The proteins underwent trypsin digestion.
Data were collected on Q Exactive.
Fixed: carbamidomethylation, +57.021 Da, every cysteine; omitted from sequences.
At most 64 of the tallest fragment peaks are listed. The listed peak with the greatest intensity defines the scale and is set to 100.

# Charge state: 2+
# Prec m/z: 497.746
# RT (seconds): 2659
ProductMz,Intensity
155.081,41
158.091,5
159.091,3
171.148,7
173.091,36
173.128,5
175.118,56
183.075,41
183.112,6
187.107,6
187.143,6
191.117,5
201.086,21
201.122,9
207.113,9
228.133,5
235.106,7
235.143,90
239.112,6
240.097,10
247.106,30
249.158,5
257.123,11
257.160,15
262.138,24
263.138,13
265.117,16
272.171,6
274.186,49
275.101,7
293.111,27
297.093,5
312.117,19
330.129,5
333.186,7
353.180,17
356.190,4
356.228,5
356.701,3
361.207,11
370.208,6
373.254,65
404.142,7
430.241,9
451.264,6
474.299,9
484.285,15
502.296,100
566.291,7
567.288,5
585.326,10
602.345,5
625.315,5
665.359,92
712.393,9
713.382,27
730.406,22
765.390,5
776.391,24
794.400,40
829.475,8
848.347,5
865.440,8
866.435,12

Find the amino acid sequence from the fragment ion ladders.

The precursor at m/z 497.746, charge 2+, has a neutral mass of 993.477 Da.

For the y series, read from the C-terminus and start from water plus a proton (19.018):
y1 175.118: +156.100 = R
y2 274.186: +99.068 = V
y3 373.254: +99.068 = V
y4 502.296: +129.042 = E
y5 665.359: +163.063 = Y
y6 794.400: +129.041 = E
y7 865.440: +71.040 = A
MH+ minus the last y ion: 129.04 = E

b ions, from the N-terminus, starting at a proton (1.007):
b2 201.086: +200.079 = a gap that could be A + E
b3 330.129: +129.043 = E

Match: EAEYEVVR, calculated mass 993.477 Da.

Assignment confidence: 0.99
Labelled peaks: 158.091 [y(1)-NH3]; 173.091 [a(2)]; 175.118 [y(1)]; 183.075 [b(2)-H2O]; 201.086 [b(2)]; 257.160 [y(2)-NH3]; 265.117 [internal-EY-CO]; 274.186 [y(2)]; 275.101 [internal-EY-H2O]; 293.111 [internal-EY]; 312.117 [b(3)-H2O]; 330.129 [b(3)]; 333.186 [y(5)++]; 356.228 [y(3)-NH3]; 373.254 [y(3)]; 484.285 [y(4)-H2O]; 502.296 [y(4)]; 665.359 [y(5)]; 776.391 [y(6)-H2O]; 794.400 [y(6)]; 865.440 [y(7)]